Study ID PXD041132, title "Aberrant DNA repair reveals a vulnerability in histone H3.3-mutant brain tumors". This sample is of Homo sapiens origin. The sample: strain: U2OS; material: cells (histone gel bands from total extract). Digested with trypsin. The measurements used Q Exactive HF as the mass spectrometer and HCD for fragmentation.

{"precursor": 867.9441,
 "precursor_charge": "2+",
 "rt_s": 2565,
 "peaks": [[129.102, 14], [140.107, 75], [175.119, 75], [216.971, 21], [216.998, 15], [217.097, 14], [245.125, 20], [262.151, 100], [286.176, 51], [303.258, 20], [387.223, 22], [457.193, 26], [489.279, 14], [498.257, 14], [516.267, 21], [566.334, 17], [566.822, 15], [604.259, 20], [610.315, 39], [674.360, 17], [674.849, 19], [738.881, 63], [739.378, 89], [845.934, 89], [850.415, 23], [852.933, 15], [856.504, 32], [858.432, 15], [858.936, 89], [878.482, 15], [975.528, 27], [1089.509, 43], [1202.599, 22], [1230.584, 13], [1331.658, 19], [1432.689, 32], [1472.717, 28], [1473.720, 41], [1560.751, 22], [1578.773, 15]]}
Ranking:
1) TK(+56.03)TEISEMNRNISR | tentative
Observed mass: 1733.874 Da
Fragment ions:
m/z 262.151: y2
m/z 858.936: precursor-H2O 2+
m/z 175.119: y1
m/z 286.176: b2
m/z 1089.509: y9-NH3
m/z 610.315: y10 2+
m/z 1432.689: y12-NH3
m/z 1202.599: y10-NH3
m/z 387.223: b3
m/z 516.267: b4
m/z 245.125: y2-NH3
m/z 489.279: y4
m/z 498.257: b4-H2O